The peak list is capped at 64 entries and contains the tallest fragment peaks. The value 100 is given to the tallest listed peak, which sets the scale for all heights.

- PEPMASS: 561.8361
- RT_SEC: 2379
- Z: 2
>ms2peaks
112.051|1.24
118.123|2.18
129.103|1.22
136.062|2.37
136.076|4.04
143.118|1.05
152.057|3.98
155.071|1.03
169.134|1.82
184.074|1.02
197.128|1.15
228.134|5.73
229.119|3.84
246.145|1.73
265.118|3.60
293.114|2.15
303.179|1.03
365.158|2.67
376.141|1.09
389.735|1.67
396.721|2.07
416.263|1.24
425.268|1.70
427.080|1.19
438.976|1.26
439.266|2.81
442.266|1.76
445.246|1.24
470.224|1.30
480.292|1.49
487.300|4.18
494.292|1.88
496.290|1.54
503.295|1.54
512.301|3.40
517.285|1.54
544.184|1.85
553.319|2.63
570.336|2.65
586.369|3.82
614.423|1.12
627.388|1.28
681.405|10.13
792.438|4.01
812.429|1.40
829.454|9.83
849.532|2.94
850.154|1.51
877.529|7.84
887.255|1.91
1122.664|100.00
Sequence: RLPEGKPVQV (99%)
Chemical formula: C50H87N15O14
Theoretical neutral mass: 1121.6557 Da
Mass error: +1.7 ppm
Taxon: Homo sapiens
Residues whose order the peaks leave open: R1-E4
Identified fragments:
- y2+, 246.15
- y4+, 442.27
- y6+, 627.39
- b4+, 496.29
- b5+, 553.32
- b6+, 681.41
- b7++, 389.74
- b8+, 877.53
- b8++, 439.27
- b9++, 503.30
- y2-H2O+, 228.13
- y2-NH3+, 229.12
- b9-H2O++, 494.29
- a8+, 849.53
- prec+, 1122.66

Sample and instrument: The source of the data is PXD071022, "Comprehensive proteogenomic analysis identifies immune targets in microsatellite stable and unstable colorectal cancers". The sample is from Homo sapiens. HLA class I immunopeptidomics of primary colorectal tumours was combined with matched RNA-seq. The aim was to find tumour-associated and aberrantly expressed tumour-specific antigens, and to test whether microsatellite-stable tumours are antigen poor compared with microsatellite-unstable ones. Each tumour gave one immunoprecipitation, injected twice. Experimental condition: material: primary tumor tissue (rectum); clinical group: rectum adenocarcinoma; extract: HLA class I peptides (W6/32 immunoprecipitation). Was there a digestion step? No, the peptides were measured without protease treatment. Acquisition instrument: Orbitrap Ascend.